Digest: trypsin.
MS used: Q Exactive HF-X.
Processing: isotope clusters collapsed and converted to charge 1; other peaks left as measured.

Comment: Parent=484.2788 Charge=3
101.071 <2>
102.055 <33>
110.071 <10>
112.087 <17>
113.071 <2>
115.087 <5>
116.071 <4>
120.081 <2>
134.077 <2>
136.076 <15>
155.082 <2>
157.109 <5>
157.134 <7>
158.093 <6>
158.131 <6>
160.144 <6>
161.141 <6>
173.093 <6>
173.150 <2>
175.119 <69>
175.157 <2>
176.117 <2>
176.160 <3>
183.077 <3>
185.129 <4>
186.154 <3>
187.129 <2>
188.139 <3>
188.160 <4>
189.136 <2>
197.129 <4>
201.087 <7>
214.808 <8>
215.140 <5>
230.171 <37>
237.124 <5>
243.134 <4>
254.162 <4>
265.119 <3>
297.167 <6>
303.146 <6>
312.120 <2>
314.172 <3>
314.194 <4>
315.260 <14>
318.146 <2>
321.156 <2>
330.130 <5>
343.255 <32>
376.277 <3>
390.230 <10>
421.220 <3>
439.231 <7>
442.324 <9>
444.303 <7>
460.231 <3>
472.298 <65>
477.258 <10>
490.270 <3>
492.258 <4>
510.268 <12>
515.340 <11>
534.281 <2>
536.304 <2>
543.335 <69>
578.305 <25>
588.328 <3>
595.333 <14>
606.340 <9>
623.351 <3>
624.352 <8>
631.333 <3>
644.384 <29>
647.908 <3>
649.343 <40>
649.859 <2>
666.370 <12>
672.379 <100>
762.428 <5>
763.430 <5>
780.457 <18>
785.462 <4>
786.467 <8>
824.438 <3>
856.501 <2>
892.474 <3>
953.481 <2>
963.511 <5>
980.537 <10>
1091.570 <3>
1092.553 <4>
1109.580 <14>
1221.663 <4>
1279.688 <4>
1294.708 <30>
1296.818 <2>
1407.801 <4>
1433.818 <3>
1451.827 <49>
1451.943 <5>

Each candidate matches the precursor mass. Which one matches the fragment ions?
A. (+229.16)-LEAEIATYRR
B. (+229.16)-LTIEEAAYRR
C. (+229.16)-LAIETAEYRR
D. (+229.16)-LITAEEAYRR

(+229.16)-LEAEIATYRR (A). Counting the matched b and y ions gives 11 for A, 3 for B, 2 for C and 2 for D.

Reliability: 0.99
Identified fragments: 102.055: imm E | 112.087: imm R-NH3 | 136.076: imm Y | 155.082: AT-H2O internal | 157.109: y1-H2O | 157.134: IA-CO internal | 158.093: y1-NH3 | 173.093: AT internal | 175.119: y1 | 183.077: EA-H2O internal | 185.129: IA internal | 201.087: EA internal | 215.140: EI-CO internal | 230.171: cleaved tag | 237.124: TY-CO internal | 243.134: EI internal | 265.119: TY internal | 312.120: EAE-H2O internal | 314.172: AEI internal | 314.194: y2-NH3 | 315.260: a1 | 330.130: EAE internal | 343.255: b1 | 390.230: y6++ | 421.220: TYR internal | 444.303: a2 | 472.298: b2 | 477.258: y3-NH3 | 490.270: y8++ | 492.258: ATYR internal | 515.340: a3 | 543.335: b3 | 578.305: y4-NH3 | 595.333: y4 | 644.384: a4 | 649.343: y5-NH3 | 666.370: y5 | 672.379: b4 | 762.428: y6-NH3 | 785.462: b5 | 856.501: b6